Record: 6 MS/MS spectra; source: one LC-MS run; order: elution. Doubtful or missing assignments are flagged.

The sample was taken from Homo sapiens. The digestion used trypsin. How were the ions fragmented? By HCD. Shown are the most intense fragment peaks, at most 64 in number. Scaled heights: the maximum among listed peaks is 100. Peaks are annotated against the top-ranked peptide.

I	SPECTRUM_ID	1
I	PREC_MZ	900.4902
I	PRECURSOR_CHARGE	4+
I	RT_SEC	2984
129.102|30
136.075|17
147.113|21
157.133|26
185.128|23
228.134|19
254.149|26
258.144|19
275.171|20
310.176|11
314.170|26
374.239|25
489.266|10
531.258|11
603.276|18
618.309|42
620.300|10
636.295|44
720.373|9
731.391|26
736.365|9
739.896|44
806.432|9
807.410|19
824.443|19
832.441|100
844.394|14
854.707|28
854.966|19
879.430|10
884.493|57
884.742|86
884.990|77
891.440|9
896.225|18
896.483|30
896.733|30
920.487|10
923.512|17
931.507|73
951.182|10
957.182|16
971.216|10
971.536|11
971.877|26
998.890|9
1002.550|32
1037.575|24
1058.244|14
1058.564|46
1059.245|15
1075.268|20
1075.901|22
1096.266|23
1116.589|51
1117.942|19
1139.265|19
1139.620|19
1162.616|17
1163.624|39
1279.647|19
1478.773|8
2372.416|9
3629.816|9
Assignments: y1-H2O at 129.10 | imm Y at 136.08 | y1 at 147.11 | a2 at 157.13 | b2 at 185.13 | internal-GGI at 228.13 | y2-NH3 at 258.14 | y2 at 275.17 | b3 at 314.17 | y3 at 374.24 | y4 at 489.27 | y5 at 618.31 | y6 at 731.39 | b15-H2O++ at 824.44 | y7 at 832.44 | prec-CH4SO++++ at 884.49 | prec-CH4SO++++ 13C at 884.74 | prec-CH4SO++++ 13C2 at 884.99 | prec-NH3++++ at 896.23 | prec-NH3++++ 13C at 896.48 | prec-NH3++++ 13C2 at 896.73 | y8 at 931.51 | y27+++ at 971.22 | y9 at 1002.55 | b29+++ at 1037.58 | y29+++ at 1058.24 | b30+++ at 1075.90 | y10 at 1116.59 | y11 at 1279.65
Top candidate: ALELNM[+15.9949]LSLKGHRSVGGIRASLYNAVTIEDVQK
Assignment confidence: 90%
PTMs: oxidation on M6; Monoisotopic mass: 3597.9301 Da; Observed mass: 3597.932 Da

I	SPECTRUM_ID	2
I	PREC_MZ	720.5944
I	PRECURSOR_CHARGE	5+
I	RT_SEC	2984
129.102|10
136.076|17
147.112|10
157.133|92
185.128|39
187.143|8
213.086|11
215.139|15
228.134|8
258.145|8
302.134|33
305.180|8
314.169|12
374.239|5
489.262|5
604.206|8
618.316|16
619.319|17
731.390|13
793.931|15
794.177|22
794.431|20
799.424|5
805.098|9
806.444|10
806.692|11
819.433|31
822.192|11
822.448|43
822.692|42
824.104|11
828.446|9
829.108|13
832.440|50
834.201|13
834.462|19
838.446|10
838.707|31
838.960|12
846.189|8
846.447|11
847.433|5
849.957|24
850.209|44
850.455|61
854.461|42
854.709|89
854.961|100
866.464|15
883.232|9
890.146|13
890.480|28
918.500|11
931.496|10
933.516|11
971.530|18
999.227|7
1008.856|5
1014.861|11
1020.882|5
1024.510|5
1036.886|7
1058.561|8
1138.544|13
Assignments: y1-H2O at 129.10 | imm Y at 136.08 | y1 at 147.11 | a2 at 157.13 | b2 at 185.13 | internal-GGI at 228.13 | y2-NH3 at 258.15 | b3 at 314.17 | y3 at 374.24 | y4 at 489.26 | y5 at 618.32 | y6 at 731.39 | y22+++ at 805.10 | y23+++ at 824.10 | b23+++ at 828.45 | y7 at 832.44 | b24+++ at 866.46 | b25+++ at 890.15 | b17++ at 890.48 | y8 at 931.50 | y26+++ at 933.52
Top candidate: ALELNM[+15.9949]LSLKGHRSVGGIRASLYNAVTIEDVQK
Assignment confidence: 90%
PTMs: oxidation on M6; Monoisotopic mass: 3597.9301 Da; Observed mass: 3597.936 Da

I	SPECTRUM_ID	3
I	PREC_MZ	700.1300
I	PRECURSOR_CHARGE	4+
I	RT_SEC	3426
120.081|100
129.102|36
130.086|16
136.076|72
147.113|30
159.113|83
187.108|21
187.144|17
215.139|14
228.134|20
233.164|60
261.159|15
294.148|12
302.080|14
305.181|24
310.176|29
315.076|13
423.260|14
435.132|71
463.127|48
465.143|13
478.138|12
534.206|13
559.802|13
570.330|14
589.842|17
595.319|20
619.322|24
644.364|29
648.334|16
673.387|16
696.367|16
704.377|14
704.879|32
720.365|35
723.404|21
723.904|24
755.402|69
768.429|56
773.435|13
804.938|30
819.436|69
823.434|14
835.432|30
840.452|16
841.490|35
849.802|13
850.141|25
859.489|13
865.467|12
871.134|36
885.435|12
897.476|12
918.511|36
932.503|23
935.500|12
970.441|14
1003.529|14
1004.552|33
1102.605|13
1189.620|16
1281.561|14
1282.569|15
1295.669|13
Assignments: imm F at 120.08 | y1-H2O at 129.10 | y1-NH3 at 130.09 | imm Y at 136.08 | y1 at 147.11 | a2 at 159.11 | b2 at 187.11 | internal-TI-CO at 187.14 | internal-TI at 215.14 | internal-VQ at 228.13 | y2 at 294.15 | b11++ at 559.80 | b6 at 570.33 | b12++ at 595.32 | y11++ at 648.33 | y6 at 696.37 | y12++ at 704.88 | y13-CH4SO++ at 723.40 | y13-CH4SO++ 13C at 723.90 | y13++ at 755.40 | y14++ at 804.94 | y15++ at 840.45 | b9 at 841.49 | y24+++ at 871.13 | y16++ at 897.48 | y8-NH3 at 935.50 | b10 at 1004.55 | b12 at 1189.62 | y11 at 1295.67
Top candidate: SVGGIRASLYNAVTIEDVQKLAAFM[+15.9949]K
Assignment confidence: 90%
PTMs: oxidation on M25; Monoisotopic mass: 2796.4844 Da; Observed mass: 2796.491 Da

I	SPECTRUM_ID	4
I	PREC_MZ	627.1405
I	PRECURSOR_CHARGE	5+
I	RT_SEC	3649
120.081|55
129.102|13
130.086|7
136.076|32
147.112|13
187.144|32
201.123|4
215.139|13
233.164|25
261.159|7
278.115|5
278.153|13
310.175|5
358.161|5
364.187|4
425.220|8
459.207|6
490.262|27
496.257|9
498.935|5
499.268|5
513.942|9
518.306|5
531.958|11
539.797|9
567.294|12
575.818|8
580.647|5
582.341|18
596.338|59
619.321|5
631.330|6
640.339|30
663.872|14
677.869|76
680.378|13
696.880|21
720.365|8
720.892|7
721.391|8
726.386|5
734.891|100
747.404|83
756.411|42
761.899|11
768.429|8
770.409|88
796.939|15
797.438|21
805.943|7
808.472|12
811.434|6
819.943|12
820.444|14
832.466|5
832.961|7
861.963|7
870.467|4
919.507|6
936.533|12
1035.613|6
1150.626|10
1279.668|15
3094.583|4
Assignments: imm F at 120.08 | y1-H2O at 129.10 | y1-NH3 at 130.09 | imm Y at 136.08 | y1 at 147.11 | internal-TI-CO at 187.14 | internal-SL at 201.12 | internal-TI at 215.14 | internal-YN at 278.12 | y2 at 278.15 | internal-IED at 358.16 | internal-SLY at 364.19 | y3 at 425.22 | internal-TIED at 459.21 | b14+++ at 490.26 | y4 at 496.26 | b15+++ at 513.94 | y9++ at 518.31 | b11++ at 539.80 | y5 at 567.29 | y10++ at 575.82 | b17+++ at 580.65 | b12++ at 596.34 | y11-H2O++ at 631.33 | y11++ at 640.34 | b13++ at 677.87 | y6 at 680.38 | y12++ at 696.88 | b14++ at 734.89 | y13++ at 747.40 | b15-NH3++ at 761.90 | b15++ at 770.41 | y14++ at 796.94 | y14++ 13C at 797.44 | y7 at 808.47 | b16-NH3++ at 811.43 | b16++ at 819.94 | b16++ 13C at 820.44 | b17++ at 870.47 | y8-NH3 at 919.51 | y8 at 936.53 | y10 at 1150.63 | y11 at 1279.67
Top candidate: GHRSVGGIRASLYNAVTIEDVQKLAAFMK
Assignment confidence: 99%
PTMs: none; Monoisotopic mass: 3130.6710 Da; Observed mass: 3130.666 Da

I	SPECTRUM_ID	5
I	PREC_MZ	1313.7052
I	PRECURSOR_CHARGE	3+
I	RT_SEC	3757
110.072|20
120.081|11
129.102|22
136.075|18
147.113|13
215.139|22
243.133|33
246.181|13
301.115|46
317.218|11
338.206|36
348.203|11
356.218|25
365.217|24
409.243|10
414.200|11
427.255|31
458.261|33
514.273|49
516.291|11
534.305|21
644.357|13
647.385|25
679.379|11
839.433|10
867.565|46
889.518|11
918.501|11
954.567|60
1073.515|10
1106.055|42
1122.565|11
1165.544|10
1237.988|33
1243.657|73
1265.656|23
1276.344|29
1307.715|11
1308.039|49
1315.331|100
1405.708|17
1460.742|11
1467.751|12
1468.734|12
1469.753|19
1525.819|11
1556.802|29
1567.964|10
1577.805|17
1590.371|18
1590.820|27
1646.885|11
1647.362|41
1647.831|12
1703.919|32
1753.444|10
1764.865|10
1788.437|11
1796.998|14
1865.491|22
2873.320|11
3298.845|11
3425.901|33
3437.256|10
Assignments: imm H at 110.07 | imm F at 120.08 | y1-H2O at 129.10 | imm Y at 136.08 | y1 at 147.11 | internal-LLE-H2O at 338.21 | b3 at 348.20 | internal-LLE at 356.22 | y3 at 365.22 | b5-H2O at 516.29 | b5 at 534.31 | b6 at 647.39 | b8 at 889.52 | y20++ at 1106.06 | y10 at 1165.54 | y33+++ at 1243.66 | prec-H2O+++ at 1307.72 | prec-NH3+++ at 1308.04 | y26-NH3++ at 1460.74 | y27++ at 1525.82 | y29++ at 1646.89
Top candidate: LPHSVLLEIQKELLDYKGVGISVLEMSHRSSDFAK
Assignment confidence: 60%
Observed mass: 3938.094 Da

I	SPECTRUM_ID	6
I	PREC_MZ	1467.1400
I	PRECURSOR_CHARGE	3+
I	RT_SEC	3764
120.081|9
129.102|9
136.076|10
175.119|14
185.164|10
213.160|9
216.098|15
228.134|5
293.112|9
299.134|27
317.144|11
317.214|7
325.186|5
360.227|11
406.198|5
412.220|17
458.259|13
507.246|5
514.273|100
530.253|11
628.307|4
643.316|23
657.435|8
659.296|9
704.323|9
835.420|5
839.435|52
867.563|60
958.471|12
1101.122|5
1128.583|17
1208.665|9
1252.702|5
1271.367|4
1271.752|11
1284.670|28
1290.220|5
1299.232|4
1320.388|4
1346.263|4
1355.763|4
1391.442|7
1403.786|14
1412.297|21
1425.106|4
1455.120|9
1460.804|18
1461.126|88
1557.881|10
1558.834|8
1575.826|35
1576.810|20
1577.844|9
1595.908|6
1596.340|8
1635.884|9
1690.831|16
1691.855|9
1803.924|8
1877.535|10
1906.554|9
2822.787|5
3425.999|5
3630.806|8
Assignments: imm F at 120.08 | imm Y at 136.08 | y1 at 175.12 | internal-VL-CO at 185.16 | internal-VL at 213.16 | b2 at 228.13 | y4 at 530.25 | b6-NH3 at 628.31 | y5 at 659.30 | y8 at 958.47 | y10 at 1128.58 | b12 at 1208.67 | y12 at 1284.67 | b25-NH3++ at 1346.26 | b26-NH3++ at 1403.79 | b26++ at 1412.30 | prec-H2O+++ at 1460.80 | prec-NH3+++ at 1461.13 | b28++ at 1557.88 | y14-NH3 at 1558.83 | y14 at 1575.83 | b29-NH3++ at 1577.84 | b30++ at 1635.88 | y15 at 1690.83 | y16 at 1803.92 | y34++ at 1877.54
Top candidate: QVVNFGPGPAKLPHSVLLEIQKELLDYKGVGISVLEMSHR picked at isotope +1
Assignment confidence: 90%
PTMs: none; Monoisotopic mass: 4397.3933 Da; Observed mass: 4398.398 Da (M+1 peak)